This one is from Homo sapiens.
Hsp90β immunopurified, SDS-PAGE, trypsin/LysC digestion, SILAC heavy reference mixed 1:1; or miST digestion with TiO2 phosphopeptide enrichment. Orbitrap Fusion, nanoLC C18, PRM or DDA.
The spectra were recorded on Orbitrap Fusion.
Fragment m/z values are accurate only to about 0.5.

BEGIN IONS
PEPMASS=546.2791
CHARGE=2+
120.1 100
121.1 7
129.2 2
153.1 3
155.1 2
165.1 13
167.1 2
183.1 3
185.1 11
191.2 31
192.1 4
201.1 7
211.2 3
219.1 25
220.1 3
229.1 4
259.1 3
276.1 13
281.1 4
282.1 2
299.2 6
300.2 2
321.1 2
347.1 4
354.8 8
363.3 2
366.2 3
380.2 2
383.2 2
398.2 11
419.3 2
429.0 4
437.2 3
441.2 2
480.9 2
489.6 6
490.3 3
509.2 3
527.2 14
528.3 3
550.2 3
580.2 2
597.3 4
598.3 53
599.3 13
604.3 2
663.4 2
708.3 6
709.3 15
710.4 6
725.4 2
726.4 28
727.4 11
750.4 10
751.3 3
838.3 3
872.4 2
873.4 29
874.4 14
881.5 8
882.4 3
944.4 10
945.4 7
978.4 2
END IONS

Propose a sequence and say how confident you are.
FAFQAEVNR(+10)
Reliability: 99%
Not ruled out: none found

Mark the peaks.
167.1,y1-H2O
185.1,y1
191.2,a2
201.1,b2-H2O
219.1,b2
281.1,y2-H2O
299.2,y2
366.2,b3
380.2,y3-H2O
398.2,y3
437.2,y7^2
509.2,y4-H2O
527.2,y4
528.3,y4+i
580.2,y5-H2O
598.3,y5
599.3,y5+i
708.3,y6-H2O
709.3,y6-NH3
710.4,y6-NH3+i
726.4,y6
727.4,y6+i
873.4,y7
874.4,y7+i
944.4,y8
945.4,y8+i

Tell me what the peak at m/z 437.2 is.
The m/z 437.2 peak is y7^2, meaning the last 7 residues (FQAEVNR), charge 2+.

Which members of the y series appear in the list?
y1, y2, y3, y4, y5, y6, y7 and y8.

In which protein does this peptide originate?
Endoplasmin (HSP90B1, P14625), residues 76 to 84.

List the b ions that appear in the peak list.
b2 and b3.